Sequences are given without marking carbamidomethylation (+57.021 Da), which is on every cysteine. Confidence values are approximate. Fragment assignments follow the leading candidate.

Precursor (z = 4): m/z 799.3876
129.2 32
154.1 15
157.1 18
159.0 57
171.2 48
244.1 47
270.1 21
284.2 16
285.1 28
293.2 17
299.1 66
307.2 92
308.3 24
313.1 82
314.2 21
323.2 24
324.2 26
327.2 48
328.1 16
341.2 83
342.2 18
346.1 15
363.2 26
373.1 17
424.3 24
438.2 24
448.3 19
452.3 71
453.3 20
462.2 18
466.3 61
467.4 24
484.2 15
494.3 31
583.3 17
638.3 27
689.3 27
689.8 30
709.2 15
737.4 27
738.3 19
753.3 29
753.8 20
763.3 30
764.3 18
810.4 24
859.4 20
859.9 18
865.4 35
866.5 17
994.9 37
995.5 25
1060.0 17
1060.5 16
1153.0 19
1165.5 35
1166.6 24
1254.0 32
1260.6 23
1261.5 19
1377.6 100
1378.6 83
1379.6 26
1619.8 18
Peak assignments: 129.2 (b2) | 157.1 (y1-H2O) | 159.0 (immonium W) | 244.1 (b3) | 363.2 (a4) | 373.1 (b4-H2O) | 452.3 (y3) | 453.3 (y3 isotope) | 462.2 (b5) | 583.3 (y8^2+) | 638.3 (y4) | 689.3 (b8) | 689.8 (y10^2+) | 737.4 (y5) | 753.3 (y11^2+) | 859.4 (y13^2+) | 865.4 (y6) | 866.5 (y6 isotope) | 994.9 (y16^2+) | 1060.0 (y17^2+) | 1153.0 (y18^2+) | 1165.5 (y8) | 1166.6 (y8 isotope) | 1254.0 (y20^2+) | 1377.6 (y10) | 1378.6 (y10 isotope)
Match: AGDFAGAVDSWESALVLKPDYHQVWYNR
ID confidence: 0.99
Modifications: none | Elemental formula: C147H208N38O43 | Matched intensity: 44% | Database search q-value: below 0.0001 | Protein match: Tetratricopeptide TPR_2 (Tery_2742, Q110Z8) | Residues: 235-262 | Organism: Trichodesmium erythraeum | Precursor neutral mass: 3193.521 Da | Residues the ladder does not order: A1-G2, F4-A5, G6-V8, D9-S10, S13-L15, V16-L17, P19-D20, Y21-H22, Y26-R28

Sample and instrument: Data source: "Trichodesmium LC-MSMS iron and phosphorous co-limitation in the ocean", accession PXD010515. Sampled organism(s): Trichodesmium erythraeum IMS101. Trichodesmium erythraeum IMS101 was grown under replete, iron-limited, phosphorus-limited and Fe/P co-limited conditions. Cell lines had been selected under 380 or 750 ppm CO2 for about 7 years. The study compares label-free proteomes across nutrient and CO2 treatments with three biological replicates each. Sample conditions: strain: IMS101. Digestion was done with trypsin. Mass spectrometer used: Orbitrap Fusion. Fragment masses are of low resolution, good to about 0.5 m/z.